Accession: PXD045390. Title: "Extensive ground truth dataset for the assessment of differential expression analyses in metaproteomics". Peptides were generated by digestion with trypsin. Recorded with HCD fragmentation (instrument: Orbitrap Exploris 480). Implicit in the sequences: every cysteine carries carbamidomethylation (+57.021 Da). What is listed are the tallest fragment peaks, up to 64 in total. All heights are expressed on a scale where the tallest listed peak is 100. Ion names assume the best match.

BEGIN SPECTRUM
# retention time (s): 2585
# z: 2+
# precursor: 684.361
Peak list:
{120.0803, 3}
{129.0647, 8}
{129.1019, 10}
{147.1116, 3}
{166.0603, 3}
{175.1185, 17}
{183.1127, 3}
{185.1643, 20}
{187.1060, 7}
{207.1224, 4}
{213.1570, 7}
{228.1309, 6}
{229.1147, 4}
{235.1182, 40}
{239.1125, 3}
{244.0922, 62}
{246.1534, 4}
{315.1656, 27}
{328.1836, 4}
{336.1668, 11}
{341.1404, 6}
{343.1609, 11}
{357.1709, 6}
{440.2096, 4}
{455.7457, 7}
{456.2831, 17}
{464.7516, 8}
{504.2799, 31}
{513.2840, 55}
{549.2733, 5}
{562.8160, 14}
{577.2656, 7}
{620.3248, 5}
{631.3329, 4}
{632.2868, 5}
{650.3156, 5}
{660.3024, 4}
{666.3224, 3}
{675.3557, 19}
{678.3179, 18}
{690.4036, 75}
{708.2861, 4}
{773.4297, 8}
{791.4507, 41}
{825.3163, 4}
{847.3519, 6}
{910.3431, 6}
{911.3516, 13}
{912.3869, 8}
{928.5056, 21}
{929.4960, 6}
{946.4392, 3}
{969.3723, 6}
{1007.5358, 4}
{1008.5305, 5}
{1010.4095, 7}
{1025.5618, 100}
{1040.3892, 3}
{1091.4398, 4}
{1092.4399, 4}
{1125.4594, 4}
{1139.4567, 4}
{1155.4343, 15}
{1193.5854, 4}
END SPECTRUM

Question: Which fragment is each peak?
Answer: y1 175.1185; y2 246.1534; y4 456.2831; y6 690.4036; y7 791.4507; y8 928.5056; y8^2 464.7516; y9 1025.5618; y9^2 513.2840; y10^2 562.8160; y11^2 620.3248; b2 129.0647; b3 244.0922; b4 343.1609; b5 440.2096; b6 577.2656; b7 678.3179; b12 1193.5854; y7-18 773.4297; y8-18^2 455.7457; y9-18 1007.5358; y9-17 1008.5305; y9-18^2 504.2799; b7-18 660.3024; a4 315.1656; a6 549.2733; prec-18^2 675.3557; internal PH-28 207.1224; internal PH 235.1182; internal HT 239.1125; internal PHT 336.1668

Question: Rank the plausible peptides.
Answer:
  GADVPHTPHPLAR (confidence 99%)

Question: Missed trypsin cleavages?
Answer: None were missed.

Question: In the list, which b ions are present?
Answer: b2, b3, b4, b5, b6, b7 and b12.